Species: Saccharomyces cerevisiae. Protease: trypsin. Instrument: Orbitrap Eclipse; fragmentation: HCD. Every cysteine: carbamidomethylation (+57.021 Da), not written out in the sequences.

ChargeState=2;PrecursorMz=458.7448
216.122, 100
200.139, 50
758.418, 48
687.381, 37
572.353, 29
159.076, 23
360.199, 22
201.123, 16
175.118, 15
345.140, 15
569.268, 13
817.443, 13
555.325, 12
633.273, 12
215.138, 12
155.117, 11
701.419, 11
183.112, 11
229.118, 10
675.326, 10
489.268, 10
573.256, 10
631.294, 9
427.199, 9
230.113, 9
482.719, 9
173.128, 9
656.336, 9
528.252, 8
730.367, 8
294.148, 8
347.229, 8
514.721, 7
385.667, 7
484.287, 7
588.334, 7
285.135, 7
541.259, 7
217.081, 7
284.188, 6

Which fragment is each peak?
175.118 is y1 | 360.199 is y3 | 572.353 is y5 | 687.381 is y6 | 758.418 is y7 | 159.076 is b2 | 230.113 is b3 | 345.140 is b4 | 555.325 is y5-NH3

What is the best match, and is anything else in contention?
SAADIVANR
Match confidence: confident
Not ruled out: n/a

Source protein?
1,3-beta-glucanosyltransferase GAS5 (GAS5, Q08193), residues 198 to 206.

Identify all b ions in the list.
b2, b3 and b4.

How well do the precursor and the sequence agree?
Theory gives m/z 458.7460; the error is then -2.6 ppm.